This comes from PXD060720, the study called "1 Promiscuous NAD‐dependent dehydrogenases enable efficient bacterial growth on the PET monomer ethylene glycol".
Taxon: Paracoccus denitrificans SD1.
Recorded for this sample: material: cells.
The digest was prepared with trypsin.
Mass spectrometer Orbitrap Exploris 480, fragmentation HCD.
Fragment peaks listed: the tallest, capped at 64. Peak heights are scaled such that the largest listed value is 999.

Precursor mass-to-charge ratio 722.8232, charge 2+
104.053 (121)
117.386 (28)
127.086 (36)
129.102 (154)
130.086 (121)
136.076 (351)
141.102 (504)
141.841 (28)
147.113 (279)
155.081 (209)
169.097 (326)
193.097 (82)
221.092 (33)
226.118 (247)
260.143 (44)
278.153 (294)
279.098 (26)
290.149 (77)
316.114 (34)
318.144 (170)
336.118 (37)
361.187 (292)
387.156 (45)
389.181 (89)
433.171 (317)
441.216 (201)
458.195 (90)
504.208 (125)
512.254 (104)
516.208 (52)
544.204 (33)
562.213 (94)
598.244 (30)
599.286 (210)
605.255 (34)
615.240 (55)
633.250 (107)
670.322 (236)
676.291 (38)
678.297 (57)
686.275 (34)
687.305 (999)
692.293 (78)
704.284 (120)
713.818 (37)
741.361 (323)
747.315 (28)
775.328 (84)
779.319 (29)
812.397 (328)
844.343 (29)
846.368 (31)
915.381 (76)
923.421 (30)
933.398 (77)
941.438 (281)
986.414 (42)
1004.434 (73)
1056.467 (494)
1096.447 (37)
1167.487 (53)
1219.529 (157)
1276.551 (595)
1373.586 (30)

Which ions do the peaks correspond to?
104.053: immonium M | 127.086: int(PG-CO) | 129.102: y1-H2O | 130.086: y1-NH3 | 136.076: immonium Y | 141.102: a2 | 147.113: y1 | 155.081: int(PG) | 169.097: b2 | 193.097: int(GY-CO) | 221.092: int(GY) | 226.118: b3 | 260.143: y2-H2O | 278.153: y2 | 279.098: int(YD) | 316.114: int(DEA) | 318.144: int(PGY) | 336.118: int(GYD) | 361.187: a4 | 389.181: b4 | 433.171: int(PGYD) | 441.216: y3 | 504.208: b5 | 512.254: y4 | 562.213: int(PGYDE) | 599.286: y5 | 605.255: a6 | 615.240: b6-H2O | 633.250: b6 | 670.322: y6 | 676.291: a7 | 678.297: y13-H2O++ | 686.275: b7-H2O | 687.305: y13++ | 704.284: b7 | 713.818: p-H2O++ | 741.361: y7 | 775.328: b8 | 812.397: y8 | 846.368: b9 | 915.381: b10-H2O | 923.421: y9-H2O | 933.398: b10 | 941.438: y9 | 986.414: b11-H2O | 1004.434: b11 | 1056.467: y10 | 1167.487: b12 | 1219.529: y11 | 1276.551: y12

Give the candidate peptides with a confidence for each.
APGYDEAAASAYMK (prob. 0.99)

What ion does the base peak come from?
Peak at m/z 687.305, assigned y13++: the last 13 residues (PGYDEAAASAYMK), charge 2+.

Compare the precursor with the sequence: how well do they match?
Since the calculated m/z is 722.8243, the error works out to -1.5 ppm.

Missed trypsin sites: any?
No, none.